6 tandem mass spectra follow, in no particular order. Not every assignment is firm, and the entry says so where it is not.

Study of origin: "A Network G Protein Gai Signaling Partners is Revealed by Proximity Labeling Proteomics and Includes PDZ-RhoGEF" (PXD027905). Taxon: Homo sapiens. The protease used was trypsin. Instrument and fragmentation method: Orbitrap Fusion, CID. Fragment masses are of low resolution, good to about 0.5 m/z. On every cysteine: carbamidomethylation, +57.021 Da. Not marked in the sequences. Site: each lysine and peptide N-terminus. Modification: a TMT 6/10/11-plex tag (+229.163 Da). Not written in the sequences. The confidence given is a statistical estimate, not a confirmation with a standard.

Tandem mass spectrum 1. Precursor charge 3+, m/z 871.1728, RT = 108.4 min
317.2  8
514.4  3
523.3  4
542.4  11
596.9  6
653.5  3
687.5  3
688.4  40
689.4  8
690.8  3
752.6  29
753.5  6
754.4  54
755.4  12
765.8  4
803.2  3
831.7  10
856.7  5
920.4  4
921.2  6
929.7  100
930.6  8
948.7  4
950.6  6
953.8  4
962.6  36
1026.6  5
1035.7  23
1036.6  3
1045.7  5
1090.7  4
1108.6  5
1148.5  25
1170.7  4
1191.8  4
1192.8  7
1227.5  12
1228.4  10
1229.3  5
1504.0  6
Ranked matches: {"SPQPDPVGTPTIFKPQSK": 0.99}
Monoisotopic mass: 2610.4990 Da | Backbone bonds with an ion: 10 of 17 | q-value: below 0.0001 | Species: Homo sapiens
Annotation: [(317.2, "b1"), (514.4, "a3"), (523.3, "y5^2"), (542.4, "b3"), (596.9, "y6^2"), (653.5, "y7^2"), (688.4, "y4"), (689.4, "y4 iso1"), (690.8, "y15^3"), (752.6, "y9^2"), (754.4, "b5"), (755.4, "b5 iso1"), (765.8, "y17^3"), (803.2, "y10^2"), (831.7, "y11^2"), (929.7, "y13^2"), (950.6, "b7"), (962.6, "b14^2"), (1026.6, "y15-H2O^2"), (1035.7, "y15^2"), (1045.7, "y5"), (1108.6, "b9"), (1148.5, "y17^2"), (1192.8, "y6"), (1504.0, "y9")]

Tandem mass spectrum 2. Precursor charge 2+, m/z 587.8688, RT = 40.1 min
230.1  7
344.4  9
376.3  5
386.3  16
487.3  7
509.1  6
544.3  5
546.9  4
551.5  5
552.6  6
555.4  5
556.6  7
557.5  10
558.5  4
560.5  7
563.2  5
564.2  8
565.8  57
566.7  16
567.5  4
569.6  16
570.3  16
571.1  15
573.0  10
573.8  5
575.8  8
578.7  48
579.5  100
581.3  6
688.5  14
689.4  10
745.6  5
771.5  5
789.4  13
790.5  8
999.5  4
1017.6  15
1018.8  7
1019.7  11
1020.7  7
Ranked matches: {"RTPSAGK": 0.75}
Annotation: [(376.3, "y1"), (386.3, "b1"), (556.6, "a3"), (578.7, "precursor-H2O^2"), (688.5, "y5"), (789.4, "y6"), (790.5, "y6 iso1")]

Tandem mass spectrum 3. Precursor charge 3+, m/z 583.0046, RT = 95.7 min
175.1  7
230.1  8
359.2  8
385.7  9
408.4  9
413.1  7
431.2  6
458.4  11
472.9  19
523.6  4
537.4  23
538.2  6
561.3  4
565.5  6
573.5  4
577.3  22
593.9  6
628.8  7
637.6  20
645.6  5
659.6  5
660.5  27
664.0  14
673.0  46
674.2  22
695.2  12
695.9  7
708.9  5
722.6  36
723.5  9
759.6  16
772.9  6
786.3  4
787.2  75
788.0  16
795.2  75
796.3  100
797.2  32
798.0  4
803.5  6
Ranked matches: {"EVKEELSAVER": 0.99}
Monoisotopic mass: 1745.9929 Da | Backbone bonds with an ion: 10 of 10 | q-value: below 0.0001 | Species: Homo sapiens
Annotation: [(175.1, "y1"), (359.2, "b1"), (408.4, "b3^2"), (458.4, "b2 or y8-NH3^2"), (472.9, "b4^2"), (537.4, "b5^2"), (561.3, "y5"), (577.3, "precursor-H2O^3"), (593.9, "b6^2"), (637.6, "b7^2"), (645.6, "y9^2"), (664.0, "b8-H2O^2"), (673.0, "b8^2"), (695.2, "y10^2"), (722.6, "b9^2"), (787.2, "b10^2"), (803.5, "y7")]

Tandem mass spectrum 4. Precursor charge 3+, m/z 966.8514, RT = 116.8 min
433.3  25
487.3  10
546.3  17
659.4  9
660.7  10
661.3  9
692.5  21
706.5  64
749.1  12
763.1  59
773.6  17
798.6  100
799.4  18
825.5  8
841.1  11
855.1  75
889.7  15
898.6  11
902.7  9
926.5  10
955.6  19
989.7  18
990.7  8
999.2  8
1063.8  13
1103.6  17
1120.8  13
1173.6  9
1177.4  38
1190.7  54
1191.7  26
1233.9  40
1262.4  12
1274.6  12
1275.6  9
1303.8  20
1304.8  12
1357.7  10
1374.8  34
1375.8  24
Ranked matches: {"EQPQLTSTCHIAISNSENLLGK": 0.99}
Monoisotopic mass: 2897.5323 Da | Backbone bonds with an ion: 15 of 21 | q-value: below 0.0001 | Species: Homo sapiens
Annotation: [(433.3, "y2"), (487.3, "b2"), (546.3, "y3"), (659.4, "y4"), (706.5, "b10^2"), (763.1, "b11^2"), (773.6, "y5"), (798.6, "b12^2"), (825.5, "b5"), (855.1, "b13^2"), (889.7, "b14-H2O^2"), (898.6, "b14^2"), (902.7, "y6"), (926.5, "b6"), (955.6, "b15^2"), (989.7, "y7"), (990.7, "y7 iso1"), (999.2, "b16^2"), (1063.8, "b17^2"), (1103.6, "y8"), (1120.8, "b18^2"), (1173.6, "y9-NH3"), (1177.4, "b19^2"), (1190.7, "y9"), (1191.7, "y9 iso1"), (1233.9, "b20^2"), (1262.4, "b21^2 or y21-NH3^2"), (1274.6, "b9"), (1275.6, "b9 iso1"), (1303.8, "y10"), (1304.8, "y10 iso1"), (1357.7, "y11-NH3"), (1374.8, "y11"), (1375.8, "y11 iso1")]

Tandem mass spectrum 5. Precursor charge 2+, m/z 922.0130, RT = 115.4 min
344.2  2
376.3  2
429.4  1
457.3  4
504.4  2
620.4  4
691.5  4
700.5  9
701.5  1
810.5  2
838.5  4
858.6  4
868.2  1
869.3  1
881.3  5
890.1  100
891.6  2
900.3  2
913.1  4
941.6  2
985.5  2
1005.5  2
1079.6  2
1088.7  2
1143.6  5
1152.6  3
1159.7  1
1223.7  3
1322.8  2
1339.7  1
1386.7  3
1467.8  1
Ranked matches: {"NIYAFM[Oxidation]GTPVQK": 0.99}
Monoisotopic mass: 1842.0115 Da | Backbone bonds with an ion: 9 of 11 | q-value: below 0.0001 | Species: Homo sapiens
Annotation: [(344.2, "b1"), (376.3, "y1"), (457.3, "b2"), (504.4, "y2"), (620.4, "b3"), (691.5, "b4"), (700.5, "y4"), (701.5, "y4 iso1"), (838.5, "b5"), (858.6, "y6"), (913.1, "precursor-H2O^2"), (985.5, "b6"), (1005.5, "y7"), (1143.6, "b8"), (1152.6, "y8"), (1339.7, "b10"), (1386.7, "y10"), (1467.8, "b11")]

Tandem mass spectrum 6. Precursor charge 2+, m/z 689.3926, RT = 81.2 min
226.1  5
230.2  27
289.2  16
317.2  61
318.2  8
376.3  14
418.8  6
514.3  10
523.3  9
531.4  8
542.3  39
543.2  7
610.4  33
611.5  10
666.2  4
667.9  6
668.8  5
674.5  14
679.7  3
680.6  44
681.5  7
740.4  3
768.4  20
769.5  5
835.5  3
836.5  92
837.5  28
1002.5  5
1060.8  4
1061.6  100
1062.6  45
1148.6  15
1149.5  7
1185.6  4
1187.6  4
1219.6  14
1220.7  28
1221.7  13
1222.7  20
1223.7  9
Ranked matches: {"SPQPESFK": 0.99}
Monoisotopic mass: 1376.7706 Da | Backbone bonds with an ion: 5 of 7 | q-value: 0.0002 | Species: Homo sapiens
Annotation: [(289.2, "a1"), (317.2, "b1"), (376.3, "y1"), (418.8, "y5^2"), (514.3, "a3"), (523.3, "y2"), (531.4, "y7^2"), (542.3, "b3"), (543.2, "b3 iso1"), (610.4, "y3"), (611.5, "y3 iso1"), (680.6, "precursor-H2O^2"), (740.4, "a5"), (768.4, "b5"), (769.5, "b5 iso1"), (836.5, "y5"), (1002.5, "b7"), (1061.6, "y7"), (1062.6, "y7 iso1")]